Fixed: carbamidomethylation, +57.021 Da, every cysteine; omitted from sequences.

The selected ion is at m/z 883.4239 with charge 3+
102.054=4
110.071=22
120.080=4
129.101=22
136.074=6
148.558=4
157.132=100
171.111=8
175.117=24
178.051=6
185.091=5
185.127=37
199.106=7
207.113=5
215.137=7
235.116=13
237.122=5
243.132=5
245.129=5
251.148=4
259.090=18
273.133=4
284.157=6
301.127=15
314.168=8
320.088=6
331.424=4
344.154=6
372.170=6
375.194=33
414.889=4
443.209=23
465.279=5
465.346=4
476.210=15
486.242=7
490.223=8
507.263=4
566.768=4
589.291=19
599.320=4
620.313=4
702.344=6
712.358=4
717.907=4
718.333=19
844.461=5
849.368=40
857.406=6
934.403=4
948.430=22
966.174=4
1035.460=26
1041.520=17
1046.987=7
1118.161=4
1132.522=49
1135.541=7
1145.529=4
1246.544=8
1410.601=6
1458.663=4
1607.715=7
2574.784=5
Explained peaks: 157.132 a2, 1132.522 y10, 849.368 y7, 185.127 b2, 375.194 y3, 1035.460 y9, 175.117 y1, 443.209 b4, 948.430 y8, 110.071 imm. H, 589.291 y5, 718.333 y6, 259.090 internal EE, 1041.520 b9, 476.210 internal PTYN, 301.127 internal YH, 235.116 internal HP, 314.168 b3, 1246.544 y11, 490.223 y4, 171.111 internal IG, 215.137 internal IE-CO, 199.106 internal PT, 486.242 internal GKYH, 1607.715 y14, 1046.987 y18 2+, 372.170 internal IEE, 284.157 internal PSV, 136.074 imm. Y, 243.132 internal IE, 185.091 internal PS, 273.133 internal YH-CO, 566.768 y10 2+, 620.313 b11 2+, 102.054 imm. E
Possible sequences:
#1 AIEEIGKYHPTYNPSVMEVDAER | 99%
Elemental formula: C116H178N30O39S | Calculated monoisotopic mass: 2647.2588 Da | Error: -3.4 ppm | Explained intensity: 79% | Backbone bonds with an ion: 16 of 22 | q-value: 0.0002 | From protein: Small ribosomal subunit protein bS16 (rpsP, O69879)

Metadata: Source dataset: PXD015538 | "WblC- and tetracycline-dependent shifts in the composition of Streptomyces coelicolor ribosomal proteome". Species of origin: Streptomyces coelicolor A3(2). Experimental condition: strain: A3(2); material: 70S ribosome fraction; genotype: wild type; treatment: untreated. The peptides come from proteins digested with trypsin. Acquisition: HCD on Q Exactive.